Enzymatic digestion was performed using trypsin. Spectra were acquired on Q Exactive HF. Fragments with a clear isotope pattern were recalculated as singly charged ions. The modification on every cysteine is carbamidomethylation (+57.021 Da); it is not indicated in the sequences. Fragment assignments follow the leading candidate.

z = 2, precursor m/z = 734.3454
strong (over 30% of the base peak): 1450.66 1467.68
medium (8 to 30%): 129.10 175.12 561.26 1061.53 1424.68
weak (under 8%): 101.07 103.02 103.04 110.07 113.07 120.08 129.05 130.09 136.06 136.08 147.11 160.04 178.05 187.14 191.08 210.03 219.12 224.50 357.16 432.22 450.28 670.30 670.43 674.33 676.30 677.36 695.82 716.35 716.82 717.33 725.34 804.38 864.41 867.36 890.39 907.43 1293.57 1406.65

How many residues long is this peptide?
Residue count: 11.

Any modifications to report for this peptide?
Yes; carbamylation on the N-terminus.

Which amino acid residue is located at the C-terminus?
The residue is arginine (R).

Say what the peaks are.
imm. Q at 101.07, imm. F at 120.08, y1 at 175.12, b1 at 191.08, y3 at 432.22, y4 at 561.26, y5 at 676.30, parent-H2O++ at 725.34, y6 at 804.38, b7-NH3 at 890.39, b7 at 907.43, y8 at 1061.53, b10 at 1293.57, parent at 1467.68

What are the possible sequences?
(+43.01)-FTDTRKDEQER
Reliability: 0.90